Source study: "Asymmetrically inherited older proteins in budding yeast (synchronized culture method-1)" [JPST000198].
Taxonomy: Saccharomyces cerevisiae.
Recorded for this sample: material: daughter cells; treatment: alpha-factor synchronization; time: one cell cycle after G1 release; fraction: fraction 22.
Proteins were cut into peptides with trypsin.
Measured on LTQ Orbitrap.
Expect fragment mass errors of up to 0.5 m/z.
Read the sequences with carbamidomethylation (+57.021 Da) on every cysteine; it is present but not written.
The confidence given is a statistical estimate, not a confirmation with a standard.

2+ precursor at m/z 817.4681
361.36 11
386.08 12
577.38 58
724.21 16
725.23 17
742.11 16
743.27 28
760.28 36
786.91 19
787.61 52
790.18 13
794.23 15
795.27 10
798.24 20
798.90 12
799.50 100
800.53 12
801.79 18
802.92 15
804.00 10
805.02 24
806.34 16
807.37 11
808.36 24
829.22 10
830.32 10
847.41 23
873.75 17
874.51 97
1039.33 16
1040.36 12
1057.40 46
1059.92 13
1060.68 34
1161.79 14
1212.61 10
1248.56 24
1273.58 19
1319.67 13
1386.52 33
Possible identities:
1. SNIASTWSPIPLITK(+6) (confidence 99%)
Modifications: a heavy SILAC label on K15
Calculated monoisotopic mass: 1632.9182 Da
Precursor error: +2.1 ppm
Observed mass: 1632.922 Da
Residues the ladder does not order: S1-I3, P9-I10, P11-K15
Fragment assignments: 577.38 (y5), 787.61 (y7), 874.51 (y8), 1060.68 (y9), 1161.79 (y10), 1248.56 (y11), 1319.67 (y12), 386.08 (b4), 760.28 (b7), 847.41 (b8), 1057.40 (b10), 743.27 (b7-NH3), 829.22 (b8-H2O), 808.36 (prec-H2O^2)